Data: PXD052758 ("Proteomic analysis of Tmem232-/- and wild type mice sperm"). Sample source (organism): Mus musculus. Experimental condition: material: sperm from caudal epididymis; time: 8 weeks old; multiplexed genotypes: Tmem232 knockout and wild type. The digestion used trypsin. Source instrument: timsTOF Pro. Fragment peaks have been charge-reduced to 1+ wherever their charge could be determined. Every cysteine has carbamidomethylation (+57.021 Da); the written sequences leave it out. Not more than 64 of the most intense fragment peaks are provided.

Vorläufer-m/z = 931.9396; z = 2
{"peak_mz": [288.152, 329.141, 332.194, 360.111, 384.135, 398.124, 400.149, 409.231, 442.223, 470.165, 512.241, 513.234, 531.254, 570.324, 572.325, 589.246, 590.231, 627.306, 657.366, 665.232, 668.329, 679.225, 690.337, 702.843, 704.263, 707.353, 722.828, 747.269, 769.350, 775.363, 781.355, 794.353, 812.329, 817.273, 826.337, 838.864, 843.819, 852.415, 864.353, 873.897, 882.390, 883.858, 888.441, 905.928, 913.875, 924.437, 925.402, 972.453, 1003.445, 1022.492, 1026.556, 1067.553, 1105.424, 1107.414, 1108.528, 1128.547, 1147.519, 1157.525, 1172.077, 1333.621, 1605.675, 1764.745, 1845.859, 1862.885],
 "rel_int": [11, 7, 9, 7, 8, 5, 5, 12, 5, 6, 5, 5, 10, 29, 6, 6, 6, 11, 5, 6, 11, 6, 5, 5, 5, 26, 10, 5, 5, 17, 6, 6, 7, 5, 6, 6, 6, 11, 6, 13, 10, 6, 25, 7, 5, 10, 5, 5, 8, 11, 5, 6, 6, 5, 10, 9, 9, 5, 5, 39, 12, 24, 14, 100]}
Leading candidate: SSINQPQSWQPSNPHR [0.90]
Chemical formula: C79H119N27O26
Calculated mass: 1861.8820 Da
Error: -9.3 ppm
Backbone bonds with an ion: 7 of 15
Measured neutral mass: 1861.865 Da
Residues whose order the peaks leave open: S2-I3, N4-Q5, S8-Q10, P11-N13, P14-R16
Annotation: 288.15 b3 | 409.23 y3 | 512.24 b5-H2O | 513.23 b5-NH3 | 627.31 b6 | 690.34 y6-NH3 | 707.35 y6 | 722.83 y12-NH3++ | 888.44 y15++ | 1108.53 y9 | 1333.62 y11 | 1862.89 prec